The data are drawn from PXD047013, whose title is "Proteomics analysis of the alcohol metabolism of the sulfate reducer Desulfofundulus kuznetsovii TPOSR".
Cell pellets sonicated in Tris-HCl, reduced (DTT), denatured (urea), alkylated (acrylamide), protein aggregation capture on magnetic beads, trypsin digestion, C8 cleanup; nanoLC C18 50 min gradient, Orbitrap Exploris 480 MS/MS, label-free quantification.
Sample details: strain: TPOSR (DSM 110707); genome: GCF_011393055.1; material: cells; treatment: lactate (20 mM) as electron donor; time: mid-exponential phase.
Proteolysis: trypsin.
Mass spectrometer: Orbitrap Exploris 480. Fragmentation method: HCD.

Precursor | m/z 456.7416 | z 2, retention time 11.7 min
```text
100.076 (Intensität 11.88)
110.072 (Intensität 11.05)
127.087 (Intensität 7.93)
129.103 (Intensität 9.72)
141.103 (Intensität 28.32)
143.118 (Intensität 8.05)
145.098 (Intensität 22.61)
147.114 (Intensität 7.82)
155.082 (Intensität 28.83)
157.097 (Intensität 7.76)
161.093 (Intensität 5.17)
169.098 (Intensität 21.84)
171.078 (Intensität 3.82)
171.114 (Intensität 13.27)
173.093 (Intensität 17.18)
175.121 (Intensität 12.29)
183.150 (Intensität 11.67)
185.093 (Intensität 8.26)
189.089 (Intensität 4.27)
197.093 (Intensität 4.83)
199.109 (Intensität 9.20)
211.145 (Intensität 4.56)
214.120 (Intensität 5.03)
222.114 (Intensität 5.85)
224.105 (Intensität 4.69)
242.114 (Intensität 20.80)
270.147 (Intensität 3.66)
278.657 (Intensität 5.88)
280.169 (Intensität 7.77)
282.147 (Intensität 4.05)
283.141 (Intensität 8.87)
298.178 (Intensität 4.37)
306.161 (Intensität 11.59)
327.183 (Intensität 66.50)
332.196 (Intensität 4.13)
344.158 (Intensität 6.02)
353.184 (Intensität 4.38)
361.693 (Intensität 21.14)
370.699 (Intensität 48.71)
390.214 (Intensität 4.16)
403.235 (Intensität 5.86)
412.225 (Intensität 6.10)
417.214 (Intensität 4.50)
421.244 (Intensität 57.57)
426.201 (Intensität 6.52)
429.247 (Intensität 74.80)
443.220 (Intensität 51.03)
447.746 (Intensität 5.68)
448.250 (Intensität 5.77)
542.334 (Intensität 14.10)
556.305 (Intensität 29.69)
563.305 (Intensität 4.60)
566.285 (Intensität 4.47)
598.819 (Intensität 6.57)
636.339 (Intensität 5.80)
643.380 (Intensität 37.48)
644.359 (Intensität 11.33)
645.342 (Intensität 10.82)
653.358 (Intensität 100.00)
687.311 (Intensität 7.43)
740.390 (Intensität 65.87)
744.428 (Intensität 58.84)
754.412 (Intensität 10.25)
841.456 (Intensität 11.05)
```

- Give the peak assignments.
  175.121 y_1; 306.161 y_2; 443.220 y_3; 556.305 y_4; 278.657 y_4^2; 653.358 y_5; 327.183 y_5^2; 740.390 y_6; 370.699 y_6^2; 173.093 b_2; 361.693 y_6-H2O^2; 155.082 b_2-H2O; 242.114 b_3-H2O; 145.098 a_2; 157.097 internal SP-CO; 161.093 internal TS-CO; 171.078 internal TS-H2O; 183.150 internal PI-CO; 185.093 internal SP; 189.089 internal TS; 211.145 internal PI; 280.169 internal SPI-H2O; 298.178 internal SPI; 110.072 immonium H

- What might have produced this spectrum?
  {"ATSPIHMR": "secure, 99%"}

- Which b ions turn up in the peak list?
  b2.

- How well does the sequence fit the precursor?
  Using the theoretical m/z of 456.7396, one obtains an error of +4.3 ppm.

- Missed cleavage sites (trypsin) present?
  None were missed.

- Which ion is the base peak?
  For m/z 653.358, the assignment is y_5: the last 5 residues (PIHMR), charge 1+.